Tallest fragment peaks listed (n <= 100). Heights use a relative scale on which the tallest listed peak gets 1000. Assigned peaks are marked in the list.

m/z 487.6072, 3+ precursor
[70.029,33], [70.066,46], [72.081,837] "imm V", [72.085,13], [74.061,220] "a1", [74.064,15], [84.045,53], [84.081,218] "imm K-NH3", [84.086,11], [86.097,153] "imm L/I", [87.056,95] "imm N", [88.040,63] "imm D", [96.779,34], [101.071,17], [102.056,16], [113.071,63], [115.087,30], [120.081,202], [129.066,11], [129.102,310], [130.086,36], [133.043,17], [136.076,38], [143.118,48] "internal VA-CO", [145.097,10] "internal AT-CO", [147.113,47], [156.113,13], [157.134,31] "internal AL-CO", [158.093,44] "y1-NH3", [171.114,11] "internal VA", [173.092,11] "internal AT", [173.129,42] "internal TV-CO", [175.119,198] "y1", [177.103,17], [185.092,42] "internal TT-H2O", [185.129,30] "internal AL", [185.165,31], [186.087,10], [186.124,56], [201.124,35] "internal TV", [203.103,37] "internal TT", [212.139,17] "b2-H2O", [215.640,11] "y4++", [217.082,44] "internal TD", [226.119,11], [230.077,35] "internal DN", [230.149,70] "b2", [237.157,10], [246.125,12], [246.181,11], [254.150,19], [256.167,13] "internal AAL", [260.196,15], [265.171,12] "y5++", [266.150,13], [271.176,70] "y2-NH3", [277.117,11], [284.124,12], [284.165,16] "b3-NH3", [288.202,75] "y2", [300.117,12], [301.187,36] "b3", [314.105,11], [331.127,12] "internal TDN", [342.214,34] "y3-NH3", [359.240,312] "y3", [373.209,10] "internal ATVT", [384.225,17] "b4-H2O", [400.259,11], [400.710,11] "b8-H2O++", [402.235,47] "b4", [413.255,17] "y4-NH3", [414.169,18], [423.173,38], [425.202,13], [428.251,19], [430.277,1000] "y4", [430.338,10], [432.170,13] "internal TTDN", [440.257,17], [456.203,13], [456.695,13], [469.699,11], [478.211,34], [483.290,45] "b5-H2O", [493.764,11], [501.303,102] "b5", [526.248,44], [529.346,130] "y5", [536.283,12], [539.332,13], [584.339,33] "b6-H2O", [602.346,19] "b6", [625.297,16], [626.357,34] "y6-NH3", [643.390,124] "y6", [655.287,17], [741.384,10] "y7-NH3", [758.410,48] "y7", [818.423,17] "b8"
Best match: TKATVTTDNVAALR (99%)
Modifications: none | Protein: TraT complement resistance protein (traT, P13979) | Residues: 177-190 | Species: Escherichia coli | Measured neutral mass: 1459.800 Da | Residues whose order the peaks leave open: T1-K2

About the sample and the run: Species listed for the study: Escherichia coli and Bacillus subtilis subsp. subtilis 6051-HGW. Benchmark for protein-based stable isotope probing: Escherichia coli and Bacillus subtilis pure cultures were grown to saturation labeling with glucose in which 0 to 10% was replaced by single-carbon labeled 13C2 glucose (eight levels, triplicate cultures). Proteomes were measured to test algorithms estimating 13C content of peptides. Experimental condition: strain: K12; material: cells; medium: M9 minimal medium with glucose; treatment: glucose-2-13C labeling; dose: 0% 13C2 glucose (natural abundance). The peptides result from digestion with trypsin. Acquired on Q Exactive Plus with HCD.